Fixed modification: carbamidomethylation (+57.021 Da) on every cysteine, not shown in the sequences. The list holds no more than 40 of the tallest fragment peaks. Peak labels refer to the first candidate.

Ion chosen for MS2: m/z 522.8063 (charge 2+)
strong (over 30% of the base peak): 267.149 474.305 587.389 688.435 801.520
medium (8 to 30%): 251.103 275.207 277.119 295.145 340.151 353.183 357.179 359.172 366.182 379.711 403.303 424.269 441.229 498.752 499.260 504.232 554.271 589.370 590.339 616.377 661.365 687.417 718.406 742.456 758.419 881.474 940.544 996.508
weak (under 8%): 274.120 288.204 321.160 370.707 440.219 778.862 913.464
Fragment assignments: 288.20 -> y2 +LR; 474.31 -> y4 +SV; 587.39 -> y5 +L; 688.44 -> y6 +T; 801.52 -> y7 +L; 357.18 -> b3 +NEL; 340.15 -> b3-NH3; 440.22 -> b4-H2O
ID: NELTLSVLR
Conf.: almost certain, 99%
Formula: C45H81N13O15
Theoretical neutral mass: 1043.5975 Da
Precursor mass error: +0.5 ppm
Cleavages seen: 5 of 8
Protein: GatB/Yqey domain protein (MXAN_5202, Q1D1W8)
Location: 43-51
Organism: Myxococcus xanthus
Measured neutral mass: 1043.598 Da

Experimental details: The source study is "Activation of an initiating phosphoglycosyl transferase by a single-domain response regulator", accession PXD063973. The analysed material came from Myxococcus xanthus DK 1622. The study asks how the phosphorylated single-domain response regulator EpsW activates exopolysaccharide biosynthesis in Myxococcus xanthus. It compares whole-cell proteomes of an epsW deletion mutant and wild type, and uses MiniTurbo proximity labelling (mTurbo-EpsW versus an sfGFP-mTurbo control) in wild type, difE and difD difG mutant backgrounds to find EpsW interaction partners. Experimental condition: strain: DK1622 background; material: cells. Proteins were cut into peptides with trypsin. Fragment spectra were generated by HCD and measured on Orbitrap Exploris 480.